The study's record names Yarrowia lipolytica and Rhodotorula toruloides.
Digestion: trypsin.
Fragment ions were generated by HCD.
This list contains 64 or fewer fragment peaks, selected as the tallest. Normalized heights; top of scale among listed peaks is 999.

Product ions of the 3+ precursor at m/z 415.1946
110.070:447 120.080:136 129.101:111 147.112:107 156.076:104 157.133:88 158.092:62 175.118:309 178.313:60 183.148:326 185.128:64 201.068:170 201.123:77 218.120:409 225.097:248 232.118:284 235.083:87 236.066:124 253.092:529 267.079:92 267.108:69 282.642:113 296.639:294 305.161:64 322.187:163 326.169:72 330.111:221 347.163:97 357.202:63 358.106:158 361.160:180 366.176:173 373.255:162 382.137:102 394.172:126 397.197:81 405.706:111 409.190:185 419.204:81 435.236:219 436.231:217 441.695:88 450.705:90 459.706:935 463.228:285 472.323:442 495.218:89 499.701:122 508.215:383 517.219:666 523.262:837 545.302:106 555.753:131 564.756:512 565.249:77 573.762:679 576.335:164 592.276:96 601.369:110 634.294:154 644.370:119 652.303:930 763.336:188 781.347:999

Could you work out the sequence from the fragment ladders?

For the precursor at m/z 415.1946 in charge state 3+, the neutral mass is 1242.562 Da.

y ions, from the C-terminus, starting at water plus a proton (19.018):
y1 175.118: +156.100 = R
y2 322.187: +147.069 = F
y3 436.231: +114.044 = N
y4 523.262: +87.031 = S
y5 652.303: +129.041 = E
y6 781.347: +129.044 = E
Delta mass, final y ion to intact peptide (MH+): 462.22 = a gap, not read here

We read the b series from the N-terminus, starting from a proton (1.007):
b ion 326.169: +325.162 = a gap, not read here
b ion 463.228: +137.059 = H
b ion 592.276: +129.048 = E

Together the steps give [325.162 Da]HEESNFR, with each open stretch written as its mass.

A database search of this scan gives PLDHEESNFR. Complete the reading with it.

The gap of 325.162 is PLD, calculated 325.164.
Peptide mass: 1242.563 Da (calculated).

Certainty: confident, 99%
Ions assigned: 781.35 y6 | 459.71 y7^2 | 652.30 y5 | 523.26 y4 | 573.76 y9^2 | 517.22 y8^2 | 253.09 int. DH | 564.76 y9-H2O^2 | 110.07 H immonium | 508.22 y8-H2O^2 | 183.15 a2 | 175.12 y1 | 296.64 b5^2 | 463.23 b4 | 232.12 b4^2 | 225.10 int. DH-CO | 435.24 a4 | 436.23 y3 | 763.34 y6-H2O | 409.19 precursor-H2O^3 | 361.16 b6^2 | 366.18 int. LDH | 322.19 y2 | 634.29 y5-H2O | 120.08 F immonium | 382.14 int. DHE | 592.28 b5 | 450.71 y7-H2O^2 | 495.22 int. LDHE | 419.20 y3-NH3 | 565.25 y9-NH3^2 | 326.17 b3 | 267.11 int. HE | 305.16 y2-NH3 | 158.09 y1-NH3